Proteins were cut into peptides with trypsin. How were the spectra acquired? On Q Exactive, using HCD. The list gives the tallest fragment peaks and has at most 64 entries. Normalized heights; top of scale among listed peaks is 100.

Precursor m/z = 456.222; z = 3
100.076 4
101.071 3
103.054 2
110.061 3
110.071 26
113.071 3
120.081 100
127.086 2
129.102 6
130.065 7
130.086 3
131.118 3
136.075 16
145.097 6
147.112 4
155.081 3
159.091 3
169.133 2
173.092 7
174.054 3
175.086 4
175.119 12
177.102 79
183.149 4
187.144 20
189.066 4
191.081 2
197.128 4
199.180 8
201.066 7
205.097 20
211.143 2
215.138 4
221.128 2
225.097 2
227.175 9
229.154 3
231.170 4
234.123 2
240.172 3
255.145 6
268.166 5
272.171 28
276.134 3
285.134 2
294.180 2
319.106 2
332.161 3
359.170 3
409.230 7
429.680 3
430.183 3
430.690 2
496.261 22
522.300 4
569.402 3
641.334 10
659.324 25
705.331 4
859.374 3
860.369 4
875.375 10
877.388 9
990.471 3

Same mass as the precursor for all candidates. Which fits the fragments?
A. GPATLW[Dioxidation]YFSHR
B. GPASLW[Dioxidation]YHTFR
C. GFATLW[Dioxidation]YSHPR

C: GFATLW[Dioxidation]YSHPR. b and y ions matched in the spectrum: 2 for A, 2 for B and 9 for C.

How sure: 90%
Labelled peaks: 110.071: immonium H; 120.081: immonium F; 136.075: immonium Y; 145.097: AT-CO internal; 155.081: AT-H2O internal; 159.091: immonium W; 173.092: AT internal; 175.119: y1; 177.102: a2; 187.144: TL-CO internal; 197.128: TL-H2O internal; 205.097: b2; 215.138: TL internal; 225.097: SH internal; 255.145: y2-NH3; 272.171: y2; 276.134: b3; 332.161: LW[Dioxidation] internal; 359.170: b4-H2O; 409.230: y3; 430.690: y6-NH3++; 496.261: y4; 659.324: y5; 859.374: y6-H2O; 860.369: y6-NH3; 877.388: y6; 990.471: y7